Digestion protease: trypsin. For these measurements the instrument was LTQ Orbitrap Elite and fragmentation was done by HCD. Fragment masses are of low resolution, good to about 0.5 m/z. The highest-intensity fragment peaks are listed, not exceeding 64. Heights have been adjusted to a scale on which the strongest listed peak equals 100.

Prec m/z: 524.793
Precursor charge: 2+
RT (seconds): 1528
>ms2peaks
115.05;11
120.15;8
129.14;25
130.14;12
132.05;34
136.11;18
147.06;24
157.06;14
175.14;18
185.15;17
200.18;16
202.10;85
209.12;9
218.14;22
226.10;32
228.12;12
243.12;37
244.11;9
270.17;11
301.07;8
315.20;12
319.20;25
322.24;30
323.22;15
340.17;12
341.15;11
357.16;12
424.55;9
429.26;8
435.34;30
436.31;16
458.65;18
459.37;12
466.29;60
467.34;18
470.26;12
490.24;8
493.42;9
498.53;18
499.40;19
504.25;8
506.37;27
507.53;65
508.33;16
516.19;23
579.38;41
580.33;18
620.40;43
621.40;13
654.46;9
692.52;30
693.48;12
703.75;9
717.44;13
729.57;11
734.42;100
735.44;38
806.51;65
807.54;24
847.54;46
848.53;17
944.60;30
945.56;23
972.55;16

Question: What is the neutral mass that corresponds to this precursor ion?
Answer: A neutral mass of 1047.571 Da follows from (m/z − 1.00728) × 2.

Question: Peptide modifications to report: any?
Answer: No modifications to list.

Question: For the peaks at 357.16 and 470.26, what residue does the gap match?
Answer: It works out to 113.10, which fits leucine or isoleucine (L/I) (residue mass 113.08).

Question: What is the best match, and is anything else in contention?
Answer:
1) NQNLIFTAK, probability 99%

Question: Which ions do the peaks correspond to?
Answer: imm. F 120.15, y(1)-H2O 129.14, y(1) 147.06, y(2)-H2O 200.18, y(2) 218.14, b(2)-NH3 226.10, b(2) 243.12, y(3) 319.20, b(3)-NH3 340.17, b(3) 357.16, y(4) 466.29, y(4) M+1 467.34, b(4) 470.26, y(5) 579.38, y(5) M+1 580.33, y(6) 692.52, y(6) M+1 693.48, y(7) 806.51, y(7) M+1 807.54

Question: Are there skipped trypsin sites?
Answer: None present.

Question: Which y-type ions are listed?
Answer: y1, y2, y3, y4, y5, y6 and y7.

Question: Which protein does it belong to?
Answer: Trigger factor (tig, B8I8F4, Ruminiclostridium cellulolyticum), residues 101 to 109.

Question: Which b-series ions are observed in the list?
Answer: b2, b3 and b4.